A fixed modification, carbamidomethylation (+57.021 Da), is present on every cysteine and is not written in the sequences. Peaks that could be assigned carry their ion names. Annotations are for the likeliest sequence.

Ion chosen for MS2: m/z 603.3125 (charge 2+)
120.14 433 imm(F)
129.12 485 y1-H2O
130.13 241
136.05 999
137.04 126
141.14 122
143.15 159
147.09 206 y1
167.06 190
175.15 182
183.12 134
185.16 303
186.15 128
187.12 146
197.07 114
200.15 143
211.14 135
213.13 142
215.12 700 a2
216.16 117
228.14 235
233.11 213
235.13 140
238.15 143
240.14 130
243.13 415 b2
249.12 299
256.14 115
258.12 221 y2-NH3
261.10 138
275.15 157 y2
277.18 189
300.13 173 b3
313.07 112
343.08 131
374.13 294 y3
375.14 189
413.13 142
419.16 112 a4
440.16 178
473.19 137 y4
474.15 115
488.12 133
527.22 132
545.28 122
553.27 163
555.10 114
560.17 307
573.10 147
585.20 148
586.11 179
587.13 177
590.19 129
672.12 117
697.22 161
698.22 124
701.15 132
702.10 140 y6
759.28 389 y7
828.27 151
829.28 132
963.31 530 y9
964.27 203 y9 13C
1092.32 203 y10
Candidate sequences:
1. IEGFGN[Deamidated]NVVQK | leaning
2. IEGFGNN[Deamidated]VVQK | doubtful
Observed mass: 1204.610 Da

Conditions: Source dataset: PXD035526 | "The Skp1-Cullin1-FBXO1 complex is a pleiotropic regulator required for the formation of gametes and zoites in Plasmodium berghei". The sample was sourced from Plasmodium berghei anka. The sample: strain: ANKA; extract: anti-HA co-immunoprecipitation. Expect fragment mass errors of up to 0.5 m/z.